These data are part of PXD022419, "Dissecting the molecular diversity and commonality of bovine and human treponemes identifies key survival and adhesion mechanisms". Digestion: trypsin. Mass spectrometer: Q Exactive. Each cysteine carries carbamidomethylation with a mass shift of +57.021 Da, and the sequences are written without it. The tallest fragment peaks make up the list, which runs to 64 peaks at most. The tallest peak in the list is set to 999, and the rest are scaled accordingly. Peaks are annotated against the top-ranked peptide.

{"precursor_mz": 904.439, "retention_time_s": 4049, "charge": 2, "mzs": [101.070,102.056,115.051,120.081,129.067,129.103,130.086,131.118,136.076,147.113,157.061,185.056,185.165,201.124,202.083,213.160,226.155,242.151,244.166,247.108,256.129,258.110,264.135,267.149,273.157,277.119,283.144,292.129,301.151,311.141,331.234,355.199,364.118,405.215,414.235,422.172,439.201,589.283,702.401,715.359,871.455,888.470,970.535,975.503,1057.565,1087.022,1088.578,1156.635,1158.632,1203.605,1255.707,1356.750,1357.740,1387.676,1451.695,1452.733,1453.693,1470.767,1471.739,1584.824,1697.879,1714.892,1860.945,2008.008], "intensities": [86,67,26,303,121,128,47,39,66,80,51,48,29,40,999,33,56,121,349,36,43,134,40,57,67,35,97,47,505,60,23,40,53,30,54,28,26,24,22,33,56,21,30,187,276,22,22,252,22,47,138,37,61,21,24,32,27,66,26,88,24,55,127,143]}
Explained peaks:
101.070: a2
102.056: immonium E
129.067: b2
129.103: y1-H2O
130.086: y1-NH3
147.113: y1
201.124: y2-NH3
258.110: b3
331.234: y3
702.401: y6
888.470: y8
975.503: y9
1088.578: y10
1203.605: y11
1451.695: y13
Putative peptide: GAEVTM(+15.99)DISADLEELAK (confidence 99%)
Calculated monoisotopic mass: 1806.8557 Da; Share of listed intensity explained: 18%; Bond coverage: 10 of 16; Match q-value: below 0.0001; Protein match: Pseudouridine-5'-phosphate glycosidase (yeiN, A0A0B7GQT0)
Apparently also in the isolation window: SNVLQYFFENNTVVSVRPSGTEPK/3 at m/z 904.80, with b2 202.083, y2 244.166, b3 301.151, b4 414.235, y7 715.359, y9 970.535, y10 1057.565, y11 1156.635, y12 1255.707, y13 1356.750, y17 1860.945, y18 2008.008